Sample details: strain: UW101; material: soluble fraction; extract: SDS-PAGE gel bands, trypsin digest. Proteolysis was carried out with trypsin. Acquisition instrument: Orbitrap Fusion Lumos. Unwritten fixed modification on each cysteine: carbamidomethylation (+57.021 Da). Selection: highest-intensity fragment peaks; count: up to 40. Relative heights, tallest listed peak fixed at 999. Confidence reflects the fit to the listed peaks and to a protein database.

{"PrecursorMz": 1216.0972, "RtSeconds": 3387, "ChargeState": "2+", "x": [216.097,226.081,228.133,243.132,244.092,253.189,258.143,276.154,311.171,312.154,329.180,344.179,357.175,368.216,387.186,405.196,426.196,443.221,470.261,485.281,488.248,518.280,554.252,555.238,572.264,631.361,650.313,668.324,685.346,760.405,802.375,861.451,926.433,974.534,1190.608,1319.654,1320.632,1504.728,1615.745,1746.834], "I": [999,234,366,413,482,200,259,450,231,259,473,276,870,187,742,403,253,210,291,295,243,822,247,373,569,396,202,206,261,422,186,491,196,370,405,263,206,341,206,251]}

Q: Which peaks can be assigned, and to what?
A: b2 (216.097), int. LNE (357.175), y4 (518.280), y3-H2O (387.186), b5 (572.264), y7 (861.451), int. NE (244.092), b3 (329.180), y2 (276.154), y6 (760.405), int. EL (243.132), y10 (1190.608), y3 (405.196), y5 (631.361), b5-NH3 (555.238), y8 (974.534), int. NL (228.133), y13 (1504.728), int. LNEL (470.261), int. ELT (344.179), y11 (1319.654), b6 (685.346), b3-NH3 (312.154), y2-H2O (258.143), b4-NH3 (426.196), b5-H2O (554.252), int. NE-H2O (226.081), b3-H2O (311.171), b4 (443.221), b6-NH3 (668.324), y14-H2O (1615.745)

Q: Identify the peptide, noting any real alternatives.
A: {"TNLNELLENAESELTEIIEEK": "99%"}

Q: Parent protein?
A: histidine kinase (Fjoh_2316, A5FHH5), residues 437 to 457.